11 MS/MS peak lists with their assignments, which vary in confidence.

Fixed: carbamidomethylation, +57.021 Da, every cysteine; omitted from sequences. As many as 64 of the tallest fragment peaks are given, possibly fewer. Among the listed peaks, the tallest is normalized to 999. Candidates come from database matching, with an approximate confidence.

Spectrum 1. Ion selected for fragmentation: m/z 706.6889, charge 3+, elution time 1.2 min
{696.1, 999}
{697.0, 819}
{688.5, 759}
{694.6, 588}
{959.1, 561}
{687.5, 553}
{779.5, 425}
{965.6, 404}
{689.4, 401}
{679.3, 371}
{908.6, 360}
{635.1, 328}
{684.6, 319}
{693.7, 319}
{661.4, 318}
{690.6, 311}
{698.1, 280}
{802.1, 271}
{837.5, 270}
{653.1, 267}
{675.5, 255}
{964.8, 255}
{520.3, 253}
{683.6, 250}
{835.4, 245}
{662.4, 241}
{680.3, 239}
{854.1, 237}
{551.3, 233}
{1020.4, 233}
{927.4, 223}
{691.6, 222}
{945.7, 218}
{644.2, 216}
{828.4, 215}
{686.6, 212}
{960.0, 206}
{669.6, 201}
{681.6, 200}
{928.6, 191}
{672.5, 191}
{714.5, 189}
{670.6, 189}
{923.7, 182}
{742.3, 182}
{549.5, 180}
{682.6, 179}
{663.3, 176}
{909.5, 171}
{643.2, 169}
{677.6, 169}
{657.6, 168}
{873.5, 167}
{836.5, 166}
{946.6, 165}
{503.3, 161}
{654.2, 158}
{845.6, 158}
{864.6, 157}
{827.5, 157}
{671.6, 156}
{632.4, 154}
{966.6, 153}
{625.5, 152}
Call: SLATAAGAVAGGVAGQGVQGAM[Dioxidation]NK
Reliability: possible
Peak assignments: 549.5 = b14^2, 643.2 = b8, 661.4 = b17-H2O^2, 742.3 = b9, 779.5 = y7, 873.5 = y20^2, 927.4 = b12

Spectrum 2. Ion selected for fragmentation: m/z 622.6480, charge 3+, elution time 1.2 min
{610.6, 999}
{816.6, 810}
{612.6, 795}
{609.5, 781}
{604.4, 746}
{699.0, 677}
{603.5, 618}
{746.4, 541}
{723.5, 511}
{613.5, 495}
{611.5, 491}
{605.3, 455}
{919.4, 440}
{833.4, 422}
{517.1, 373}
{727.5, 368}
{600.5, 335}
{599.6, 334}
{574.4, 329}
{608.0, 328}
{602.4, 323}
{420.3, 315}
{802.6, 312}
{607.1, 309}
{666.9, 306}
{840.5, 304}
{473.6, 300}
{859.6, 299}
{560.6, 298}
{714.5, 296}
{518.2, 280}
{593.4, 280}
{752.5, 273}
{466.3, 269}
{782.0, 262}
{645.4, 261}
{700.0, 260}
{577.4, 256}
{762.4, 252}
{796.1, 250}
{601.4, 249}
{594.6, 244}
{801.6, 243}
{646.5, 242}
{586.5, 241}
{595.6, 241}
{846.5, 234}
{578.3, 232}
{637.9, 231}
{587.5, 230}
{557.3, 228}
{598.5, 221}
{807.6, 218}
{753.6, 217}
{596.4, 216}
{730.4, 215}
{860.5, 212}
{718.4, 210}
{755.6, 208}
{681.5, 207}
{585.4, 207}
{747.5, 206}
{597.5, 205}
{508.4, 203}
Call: M[Oxidation]KDIDTLISNNALWSK with an M+1 precursor
Reliability: probable
Modifications: oxidation on M1
Matched intensity: 24%
Peak assignments: 420.3 = y3, 473.6 = b8^2, 517.1 = y9^2 or b9^2, 574.4 = b10^2, 604.4 = y5, 666.9 = b12^2, 681.5 = y12^2, 718.4 = y6, 723.5 = b13^2, 816.6 = b14^2, 833.4 = b7, 859.6 = y15^2, 919.4 = y8

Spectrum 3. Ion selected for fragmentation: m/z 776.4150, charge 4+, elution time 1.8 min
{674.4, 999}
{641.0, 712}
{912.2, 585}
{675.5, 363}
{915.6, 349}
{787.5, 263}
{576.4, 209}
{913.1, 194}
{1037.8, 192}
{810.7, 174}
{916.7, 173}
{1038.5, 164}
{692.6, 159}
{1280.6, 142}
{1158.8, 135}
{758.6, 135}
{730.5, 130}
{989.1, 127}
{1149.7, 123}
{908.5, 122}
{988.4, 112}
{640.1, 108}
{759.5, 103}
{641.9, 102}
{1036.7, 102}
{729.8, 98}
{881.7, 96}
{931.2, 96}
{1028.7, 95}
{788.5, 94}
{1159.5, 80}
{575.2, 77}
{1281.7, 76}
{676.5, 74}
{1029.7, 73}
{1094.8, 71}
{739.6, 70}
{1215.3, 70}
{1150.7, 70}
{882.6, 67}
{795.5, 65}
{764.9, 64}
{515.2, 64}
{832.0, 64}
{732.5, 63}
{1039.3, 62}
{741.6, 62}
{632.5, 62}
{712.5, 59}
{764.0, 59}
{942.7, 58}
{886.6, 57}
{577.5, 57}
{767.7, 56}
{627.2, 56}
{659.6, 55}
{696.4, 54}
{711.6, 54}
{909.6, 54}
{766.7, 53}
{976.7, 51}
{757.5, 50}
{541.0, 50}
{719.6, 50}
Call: VITDVHEASQAQ[Deamidated]PVADVVDVIQLPAFLAR
Reliability: possible
Other contenders: VITDVHEASQ[Deamidated]AQPVADVVDVIQLPAFLAR - unlikely
These differ only in where the modification sits.
Peak assignments (first sequence): 576.4 = b11^2, 641.0 = b12^2, 674.4 = y6, 675.5 = y6 M+1, 787.5 = y7, 788.5 = y7 M+1, 832.0 = b16^2, 881.7 = b17^2, 912.2 = y17^2, 915.6 = y8, 916.7 = y8 M+1, 931.2 = b18^2, 976.7 = y18^2, 988.4 = b19^2, 1028.7 = y9, 1029.7 = y9 M+1, 1094.8 = b21^2, 1149.7 = b22-H2O^2, 1158.8 = b22^2, 1215.3 = b23^2, 1280.6 = b12, 1281.7 = b12 M+1

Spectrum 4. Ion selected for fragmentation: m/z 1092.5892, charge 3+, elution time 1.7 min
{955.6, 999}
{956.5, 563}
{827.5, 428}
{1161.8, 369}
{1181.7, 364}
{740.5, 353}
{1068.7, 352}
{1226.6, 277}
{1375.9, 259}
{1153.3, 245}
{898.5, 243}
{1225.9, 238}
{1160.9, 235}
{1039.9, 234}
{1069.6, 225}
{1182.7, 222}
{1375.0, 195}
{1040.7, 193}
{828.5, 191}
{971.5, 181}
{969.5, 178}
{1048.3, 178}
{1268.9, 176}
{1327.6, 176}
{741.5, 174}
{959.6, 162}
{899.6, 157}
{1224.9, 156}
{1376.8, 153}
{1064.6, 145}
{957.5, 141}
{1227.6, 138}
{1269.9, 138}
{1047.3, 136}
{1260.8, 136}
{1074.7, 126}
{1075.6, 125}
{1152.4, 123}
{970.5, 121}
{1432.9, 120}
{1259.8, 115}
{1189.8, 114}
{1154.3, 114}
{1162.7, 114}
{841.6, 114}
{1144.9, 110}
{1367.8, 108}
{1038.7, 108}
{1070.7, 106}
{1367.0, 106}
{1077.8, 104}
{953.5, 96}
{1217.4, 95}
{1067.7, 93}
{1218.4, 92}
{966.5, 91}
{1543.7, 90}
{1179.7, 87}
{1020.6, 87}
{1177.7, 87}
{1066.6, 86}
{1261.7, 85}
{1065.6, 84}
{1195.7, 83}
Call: LVAQNP[Oxidation]VSYNFHVPLADGGVLLGASPELLLR
Reliability: unlikely
Other contenders: LVAQNPVSYNFHVP[Oxidation]LADGGVLLGASPELLLR - unlikely
These differ only in where the modification sits.
Peak assignments (first sequence): 740.5 = y6, 741.5 = y6 M+1, 827.5 = y7, 828.5 = y7 M+1, 898.5 = y8, 899.6 = y8 M+1, 955.6 = y9, 956.5 = y9 M+1, 1048.3 = b20^2, 1068.7 = y10, 1069.6 = y10 M+1, 1144.9 = y22^2, 1181.7 = y11, 1182.7 = y11 M+1, 1189.8 = b23^2, 1259.8 = b25-H2O^2, 1268.9 = b25^2, 1375.9 = y26^2, 1432.9 = y27^2

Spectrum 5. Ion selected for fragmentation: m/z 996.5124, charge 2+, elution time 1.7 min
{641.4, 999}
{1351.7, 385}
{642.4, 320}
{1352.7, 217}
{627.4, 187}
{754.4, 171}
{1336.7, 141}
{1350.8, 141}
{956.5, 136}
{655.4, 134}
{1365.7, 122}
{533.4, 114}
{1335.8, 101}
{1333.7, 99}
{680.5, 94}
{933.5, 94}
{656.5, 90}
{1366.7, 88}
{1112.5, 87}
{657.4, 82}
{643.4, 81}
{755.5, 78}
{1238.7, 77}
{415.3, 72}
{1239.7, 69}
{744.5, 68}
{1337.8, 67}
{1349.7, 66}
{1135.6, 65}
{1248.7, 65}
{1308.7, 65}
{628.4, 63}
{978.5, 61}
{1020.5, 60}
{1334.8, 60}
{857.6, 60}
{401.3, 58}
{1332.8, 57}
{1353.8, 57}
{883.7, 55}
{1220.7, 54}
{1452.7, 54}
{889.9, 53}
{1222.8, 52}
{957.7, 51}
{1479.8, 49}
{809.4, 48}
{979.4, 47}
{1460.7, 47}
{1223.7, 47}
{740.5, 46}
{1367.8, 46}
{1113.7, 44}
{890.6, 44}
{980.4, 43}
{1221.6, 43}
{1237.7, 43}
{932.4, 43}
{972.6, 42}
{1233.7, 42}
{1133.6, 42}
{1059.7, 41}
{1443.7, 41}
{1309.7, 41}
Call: IIELAGYLDSYIPEPE[Methyl]R
Reliability: unlikely
Other contenders: IIELAGYLDSYIPE[Methyl]PER - unlikely
These differ only in where the modification sits.
Peak assignments (first sequence): 415.3 = y3, 641.4 = y5, 642.4 = y5 M+1, 754.4 = y6, 755.5 = y6 M+1, 1220.7 = b11-H2O, 1221.6 = b11-H2O M+1, 1238.7 = b11, 1239.7 = b11 M+1, 1333.7 = b12-H2O, 1334.8 = b12-H2O M+1, 1351.7 = b12, 1352.7 = b12 M+1, 1452.7 = y12

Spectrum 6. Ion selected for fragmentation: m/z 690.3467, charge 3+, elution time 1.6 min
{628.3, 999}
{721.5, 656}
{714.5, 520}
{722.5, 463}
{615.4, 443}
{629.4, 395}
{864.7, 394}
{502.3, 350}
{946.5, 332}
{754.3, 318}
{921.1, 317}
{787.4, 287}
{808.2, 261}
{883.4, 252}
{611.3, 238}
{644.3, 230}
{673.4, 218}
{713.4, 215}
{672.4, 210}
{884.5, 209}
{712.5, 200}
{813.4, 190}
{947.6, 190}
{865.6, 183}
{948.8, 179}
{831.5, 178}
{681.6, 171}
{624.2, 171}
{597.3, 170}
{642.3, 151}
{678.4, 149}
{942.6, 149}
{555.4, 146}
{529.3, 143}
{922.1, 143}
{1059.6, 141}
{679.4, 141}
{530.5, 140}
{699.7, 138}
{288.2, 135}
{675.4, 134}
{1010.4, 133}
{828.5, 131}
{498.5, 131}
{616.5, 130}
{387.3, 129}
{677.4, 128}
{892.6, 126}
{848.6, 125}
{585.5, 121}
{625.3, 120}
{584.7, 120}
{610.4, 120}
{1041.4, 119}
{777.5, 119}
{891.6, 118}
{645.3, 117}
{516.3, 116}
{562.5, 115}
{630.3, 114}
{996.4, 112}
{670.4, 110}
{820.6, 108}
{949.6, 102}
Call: ANDIDVPSALIDS[Formyl]EVDVLR
Reliability: probable
Modifications: formylation on S13
Matched intensity: 30%
Peak assignments: 288.2 = y2, 387.3 = y3, 502.3 = y4, 529.3 = b5, 555.4 = b11^2, 610.4 = b6-H2O, 611.3 = b6-NH3, 628.3 = b6, 670.4 = b13^2, 712.5 = y6-H2O or y13-H2O^2, 721.5 = y13^2, 828.5 = y15^2 or y7-NH3, 883.4 = b9, 891.6 = b17^2, 942.6 = y17^2 or y8-H2O, 996.4 = b10

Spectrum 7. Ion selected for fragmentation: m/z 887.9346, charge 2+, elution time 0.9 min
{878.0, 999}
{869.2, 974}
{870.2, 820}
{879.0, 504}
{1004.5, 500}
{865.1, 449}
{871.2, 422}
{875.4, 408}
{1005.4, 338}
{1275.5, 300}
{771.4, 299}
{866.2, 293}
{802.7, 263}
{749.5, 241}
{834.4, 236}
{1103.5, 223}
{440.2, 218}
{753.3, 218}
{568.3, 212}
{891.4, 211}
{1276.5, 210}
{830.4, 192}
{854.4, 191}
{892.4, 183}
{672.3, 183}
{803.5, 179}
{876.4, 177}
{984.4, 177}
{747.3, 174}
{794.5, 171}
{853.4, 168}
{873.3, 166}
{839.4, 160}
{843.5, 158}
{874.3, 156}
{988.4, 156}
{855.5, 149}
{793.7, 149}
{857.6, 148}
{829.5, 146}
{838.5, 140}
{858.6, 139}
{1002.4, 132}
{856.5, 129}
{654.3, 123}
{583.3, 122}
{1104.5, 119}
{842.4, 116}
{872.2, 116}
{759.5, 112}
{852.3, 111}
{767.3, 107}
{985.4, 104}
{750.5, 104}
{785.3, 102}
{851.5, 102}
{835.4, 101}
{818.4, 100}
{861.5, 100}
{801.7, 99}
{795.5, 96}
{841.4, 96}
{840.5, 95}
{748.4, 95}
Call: unidentified

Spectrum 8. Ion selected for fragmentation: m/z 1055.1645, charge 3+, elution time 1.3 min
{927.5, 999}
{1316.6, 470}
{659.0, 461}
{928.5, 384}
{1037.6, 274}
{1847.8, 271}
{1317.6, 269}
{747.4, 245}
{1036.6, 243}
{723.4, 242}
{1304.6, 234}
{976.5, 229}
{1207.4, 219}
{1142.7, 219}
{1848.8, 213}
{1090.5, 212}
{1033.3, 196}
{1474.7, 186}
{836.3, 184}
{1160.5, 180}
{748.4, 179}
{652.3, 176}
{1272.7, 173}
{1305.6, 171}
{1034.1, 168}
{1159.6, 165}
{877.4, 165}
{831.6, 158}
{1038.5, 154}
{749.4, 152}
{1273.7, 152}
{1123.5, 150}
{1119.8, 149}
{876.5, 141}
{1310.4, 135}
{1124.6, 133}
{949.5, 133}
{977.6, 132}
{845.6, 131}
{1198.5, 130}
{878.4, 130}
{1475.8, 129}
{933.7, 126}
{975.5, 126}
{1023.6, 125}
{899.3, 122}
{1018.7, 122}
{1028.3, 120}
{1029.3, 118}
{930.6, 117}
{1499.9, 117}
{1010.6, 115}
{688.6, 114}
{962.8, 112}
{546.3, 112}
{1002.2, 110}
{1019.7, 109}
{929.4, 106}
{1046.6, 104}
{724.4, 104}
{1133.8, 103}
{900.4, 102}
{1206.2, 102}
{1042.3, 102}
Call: VAAGAGASN[Deamidated]YINTIAVEDEPEYPGNLELER
Reliability: possible
Other contenders: VAAGAGASNYIN[Deamidated]TIAVEDEPEYPGNLELER - possible
These differ only in where the modification sits.
Peak assignments (first sequence): 546.3 = y4, 659.0 = y11^2, 688.6 = b15^2, 723.4 = y12^2, 845.6 = y14^2, 927.5 = y8, 928.5 = y8 M+1, 930.6 = y16^2, 976.5 = b11, 977.6 = b11 M+1, 1037.6 = y18^2 or b21^2, 1090.5 = y9, 1304.6 = b14, 1305.6 = b14 M+1, 1316.6 = y11, 1317.6 = y11 M+1, 1474.7 = b16, 1475.8 = b16 M+1, 1847.8 = b19, 1848.8 = b19 M+1

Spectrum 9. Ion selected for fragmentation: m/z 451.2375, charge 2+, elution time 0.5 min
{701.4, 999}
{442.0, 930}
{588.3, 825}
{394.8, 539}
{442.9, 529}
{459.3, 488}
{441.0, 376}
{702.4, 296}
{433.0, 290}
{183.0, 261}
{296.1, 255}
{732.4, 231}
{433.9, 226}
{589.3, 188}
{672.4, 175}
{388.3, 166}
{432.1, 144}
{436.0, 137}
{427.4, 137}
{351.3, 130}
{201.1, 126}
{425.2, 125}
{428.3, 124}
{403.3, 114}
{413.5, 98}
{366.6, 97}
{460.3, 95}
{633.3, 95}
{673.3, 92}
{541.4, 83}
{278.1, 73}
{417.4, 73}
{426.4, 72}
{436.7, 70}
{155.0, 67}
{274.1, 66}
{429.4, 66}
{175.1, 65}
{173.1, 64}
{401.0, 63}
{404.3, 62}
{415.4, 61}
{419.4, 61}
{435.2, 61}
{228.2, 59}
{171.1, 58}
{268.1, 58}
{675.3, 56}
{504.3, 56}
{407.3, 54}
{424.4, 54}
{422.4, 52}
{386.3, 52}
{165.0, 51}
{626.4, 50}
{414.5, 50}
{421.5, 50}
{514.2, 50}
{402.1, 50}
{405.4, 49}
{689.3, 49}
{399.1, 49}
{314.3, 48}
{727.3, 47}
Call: [Acetyl]-ASLEANVR
Reliability: likely
Peak assignments: 173.1 = a2, 175.1 = y1, 183.0 = b2-H2O, 201.1 = b2, 274.1 = y2, 296.1 = b3-H2O, 314.3 = b3, 351.3 = y6^2, 388.3 = y3, 394.8 = y7^2, 425.2 = b4-H2O, 442.0 = parent-H2O^2, 459.3 = y4, 460.3 = y4 M+1, 514.2 = b5, 588.3 = y5, 589.3 = y5 M+1, 701.4 = y6, 702.4 = y6 M+1, 727.3 = b7

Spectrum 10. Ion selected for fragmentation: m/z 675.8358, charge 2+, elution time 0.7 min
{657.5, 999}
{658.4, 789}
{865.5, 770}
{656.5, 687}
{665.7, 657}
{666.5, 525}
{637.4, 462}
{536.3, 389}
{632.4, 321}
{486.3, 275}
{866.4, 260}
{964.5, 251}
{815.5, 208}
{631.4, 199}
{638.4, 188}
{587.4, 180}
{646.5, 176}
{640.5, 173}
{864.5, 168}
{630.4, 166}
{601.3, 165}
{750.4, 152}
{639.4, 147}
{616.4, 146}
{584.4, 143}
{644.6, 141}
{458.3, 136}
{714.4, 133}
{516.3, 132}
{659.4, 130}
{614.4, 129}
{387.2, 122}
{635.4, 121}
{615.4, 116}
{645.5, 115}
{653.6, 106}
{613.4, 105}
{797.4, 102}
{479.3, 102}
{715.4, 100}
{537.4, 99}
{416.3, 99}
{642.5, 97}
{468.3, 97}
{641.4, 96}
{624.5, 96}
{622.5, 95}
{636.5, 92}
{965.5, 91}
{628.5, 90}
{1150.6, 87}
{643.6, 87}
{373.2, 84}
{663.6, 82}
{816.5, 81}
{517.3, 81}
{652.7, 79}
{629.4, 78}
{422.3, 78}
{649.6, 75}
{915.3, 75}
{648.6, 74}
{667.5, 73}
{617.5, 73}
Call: LSDAVN[Deamidated]LTGGSSTK
Reliability: confident
Modifications: deamidation on N6
Matched intensity: 34%
Peak assignments: 387.2 = b4, 422.3 = y4, 458.3 = a5, 468.3 = b5-H2O, 479.3 = y5, 486.3 = b5, 536.3 = y6, 537.4 = y6 M+1, 601.3 = b6, 637.4 = y7, 638.4 = y7 M+1, 714.4 = b7, 750.4 = y8, 797.4 = b8-H2O, 815.5 = b8, 816.5 = b8 M+1, 865.5 = y9, 866.4 = y9 M+1, 964.5 = y10, 965.5 = y10 M+1, 1150.6 = y12

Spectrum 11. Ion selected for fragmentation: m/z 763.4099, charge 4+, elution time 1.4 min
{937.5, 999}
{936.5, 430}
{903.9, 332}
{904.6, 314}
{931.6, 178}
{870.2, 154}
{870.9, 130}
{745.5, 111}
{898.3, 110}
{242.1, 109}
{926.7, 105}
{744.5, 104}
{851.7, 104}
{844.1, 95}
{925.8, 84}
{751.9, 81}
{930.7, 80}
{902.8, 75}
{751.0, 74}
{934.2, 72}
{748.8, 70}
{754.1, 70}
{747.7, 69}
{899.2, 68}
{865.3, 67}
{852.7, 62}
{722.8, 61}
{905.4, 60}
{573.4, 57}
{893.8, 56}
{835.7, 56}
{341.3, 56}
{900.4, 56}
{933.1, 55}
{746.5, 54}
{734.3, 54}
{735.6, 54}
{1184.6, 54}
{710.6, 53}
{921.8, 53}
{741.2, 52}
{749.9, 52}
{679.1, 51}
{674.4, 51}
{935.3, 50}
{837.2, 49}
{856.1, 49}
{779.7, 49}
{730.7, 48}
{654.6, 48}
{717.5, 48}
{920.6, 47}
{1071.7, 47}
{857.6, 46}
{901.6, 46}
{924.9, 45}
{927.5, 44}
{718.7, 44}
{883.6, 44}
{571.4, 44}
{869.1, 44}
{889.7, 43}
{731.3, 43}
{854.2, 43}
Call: IQVTGSEGELGIYP[Oxidation]GHAPLLTAIKP[Oxidation]GMIR
Reliability: unlikely
Other contenders: IQVTGSEGELGIYPGHAPLLTAIKP[Oxidation]GM[Oxidation]IR - unlikely; IQVTGSEGELGIYP[Oxidation]GHAPLLTAIKPGM[Oxidation]IR - unlikely
These differ only in where the modification sits.
Peak assignments (first sequence): 242.1 = b2, 341.3 = b3, 744.5 = a8, 851.7 = y24^3, 898.3 = y26-H2O^3, 904.6 = y26^3, 925.8 = y17-NH3^2, 934.2 = y17^2, 937.5 = y27^3, 1184.6 = b12

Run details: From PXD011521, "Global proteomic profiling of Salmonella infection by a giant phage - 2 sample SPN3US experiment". Enzyme used for proteolysis: trypsin. Tandem mass spectra were obtained on LTQ Orbitrap Velos. MS2 resolution: low (0.5 m/z tolerance).